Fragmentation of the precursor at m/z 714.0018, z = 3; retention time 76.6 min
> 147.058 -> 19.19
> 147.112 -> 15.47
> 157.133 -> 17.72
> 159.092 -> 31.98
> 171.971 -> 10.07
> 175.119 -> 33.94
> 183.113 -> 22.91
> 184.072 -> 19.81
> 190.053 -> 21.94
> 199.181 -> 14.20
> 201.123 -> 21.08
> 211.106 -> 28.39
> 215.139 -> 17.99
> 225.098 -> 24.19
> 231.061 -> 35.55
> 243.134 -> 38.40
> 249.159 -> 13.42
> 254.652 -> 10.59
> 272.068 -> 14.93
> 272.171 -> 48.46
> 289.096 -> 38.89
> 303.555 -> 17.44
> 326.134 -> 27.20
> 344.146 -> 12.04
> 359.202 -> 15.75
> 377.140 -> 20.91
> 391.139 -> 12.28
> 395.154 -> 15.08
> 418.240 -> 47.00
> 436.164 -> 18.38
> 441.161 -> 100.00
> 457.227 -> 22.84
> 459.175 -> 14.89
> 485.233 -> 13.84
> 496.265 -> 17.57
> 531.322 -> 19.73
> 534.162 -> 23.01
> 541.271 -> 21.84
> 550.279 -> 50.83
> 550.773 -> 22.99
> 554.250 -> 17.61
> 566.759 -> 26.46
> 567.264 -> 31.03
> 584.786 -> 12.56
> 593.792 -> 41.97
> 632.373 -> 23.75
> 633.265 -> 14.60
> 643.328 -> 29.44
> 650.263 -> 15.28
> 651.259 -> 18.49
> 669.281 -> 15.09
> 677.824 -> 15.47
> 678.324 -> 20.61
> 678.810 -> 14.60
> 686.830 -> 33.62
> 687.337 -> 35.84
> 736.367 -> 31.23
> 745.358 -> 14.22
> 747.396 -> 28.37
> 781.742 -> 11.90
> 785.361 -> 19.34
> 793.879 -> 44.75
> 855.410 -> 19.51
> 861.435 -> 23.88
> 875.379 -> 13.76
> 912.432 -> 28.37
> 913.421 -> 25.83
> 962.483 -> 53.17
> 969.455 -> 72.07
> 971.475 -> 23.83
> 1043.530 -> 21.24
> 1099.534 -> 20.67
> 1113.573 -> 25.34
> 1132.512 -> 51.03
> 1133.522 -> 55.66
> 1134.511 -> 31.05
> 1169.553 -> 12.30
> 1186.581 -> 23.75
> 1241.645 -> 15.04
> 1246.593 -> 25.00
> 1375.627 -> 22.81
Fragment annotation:
mz,ion
175.119,y1+ +R
418.240,y4+ +GSV
531.322,y5+ +I
632.373,y6+ +T
747.396,y7+ +D
861.435,y8+ +N
962.483,y9+ +T
1099.534,y10+ +H
550.279,y10++
1186.581,y11+ +S
593.792,y11++
686.830,y12++ +W
736.367,y13++ +V
793.879,y14++ +D
211.106,b2+ +(pyro)-QV
326.134,b3+ +D
441.161,b4+ +D
554.250,b5+ +L
669.281,b6+ +D
541.271,y10-H2O++
1169.553,y11-NH3+
584.786,y11-H2O++
677.824,y12-H2O++
678.324,y12-NH3++
785.361,y14-NH3++
651.259,b6-H2O+
183.113,a2+
215.139,int TI
225.098,int SH
231.061,int DD
344.146,int DDL
459.175,int DDLD
159.092,W immonium
687.337,y12++ isotope
Top candidate: (pyro)-QVDDLDVWSHTNDTIGSVR, 99%
Elemental formula: C91H138N26O34
Theoretical neutral mass: 2138.9869 Da
Mass error: -1.5 ppm
Intensity explained: 47%
Bonds covered: 15 of 18
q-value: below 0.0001
Measured neutral mass: 2138.984 Da
Residues the ladder does not order: Q1-V2, G16-V18

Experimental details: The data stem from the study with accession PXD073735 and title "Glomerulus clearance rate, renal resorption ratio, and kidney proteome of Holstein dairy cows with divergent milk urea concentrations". Taxonomy: Bos taurus. Sample conditions: strain: German Holstein; material: kidney cortex and medulla; medium: total mixed ration, 15% crude protein. Proteolysis was carried out with trypsin. Instrument of acquisition: Q Exactive HF.